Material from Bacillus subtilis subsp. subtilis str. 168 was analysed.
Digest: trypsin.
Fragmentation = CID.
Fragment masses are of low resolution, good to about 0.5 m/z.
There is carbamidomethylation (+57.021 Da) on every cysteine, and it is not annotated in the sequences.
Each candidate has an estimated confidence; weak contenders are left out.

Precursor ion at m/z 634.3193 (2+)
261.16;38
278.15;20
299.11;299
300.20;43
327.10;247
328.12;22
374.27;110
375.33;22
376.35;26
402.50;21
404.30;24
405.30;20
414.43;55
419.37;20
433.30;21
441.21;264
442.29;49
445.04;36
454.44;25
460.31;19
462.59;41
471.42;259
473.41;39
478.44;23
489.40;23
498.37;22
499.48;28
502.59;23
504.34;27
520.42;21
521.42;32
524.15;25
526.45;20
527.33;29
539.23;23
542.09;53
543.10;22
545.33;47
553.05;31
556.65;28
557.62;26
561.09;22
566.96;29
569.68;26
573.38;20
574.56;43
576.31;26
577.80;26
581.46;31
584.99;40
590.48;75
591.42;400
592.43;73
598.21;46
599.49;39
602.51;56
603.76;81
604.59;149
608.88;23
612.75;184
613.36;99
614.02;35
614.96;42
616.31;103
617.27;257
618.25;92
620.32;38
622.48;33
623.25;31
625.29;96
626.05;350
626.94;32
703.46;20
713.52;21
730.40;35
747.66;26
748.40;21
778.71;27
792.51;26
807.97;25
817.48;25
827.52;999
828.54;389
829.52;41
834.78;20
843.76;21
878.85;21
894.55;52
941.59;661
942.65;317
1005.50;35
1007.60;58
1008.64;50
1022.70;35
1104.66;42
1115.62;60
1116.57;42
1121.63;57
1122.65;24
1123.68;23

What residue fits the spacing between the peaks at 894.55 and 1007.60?
They sit 113.05 apart, and that matches leucine or isoleucine (L/I) (residue mass 113.08).

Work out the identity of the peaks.
261.16: y3 +GGK; 374.27: y4 +I; 473.41: y5 +V; 602.51: y6 +E; 730.40: y7 +Q; 827.52: y8 +P; 941.59: y9 +N; 471.42: y9++; 327.10: b2 +YY; 441.21: b3 +N; 894.55: b7; 1007.60: b8 +I; 1121.63: b10 +GG; 299.11: a2; 625.29: prec-H2O++; 375.33: y4 M+1; 442.29: b3 M+1; 828.54: y8 M+1; 942.65: y9 M+1; 1122.65: b10 M+1

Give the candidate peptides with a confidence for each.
{"YYNPQEVIGGK": 0.99}

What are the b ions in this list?
b2, b3, b7, b8 and b10.

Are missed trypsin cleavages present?
None.

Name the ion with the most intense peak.
That peak, m/z 827.52, is y8: the last 8 residues (PQEVIGGK), charge 1+.

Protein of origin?
Xylose isomerase (xylA, P0CI80), residues 33 to 43.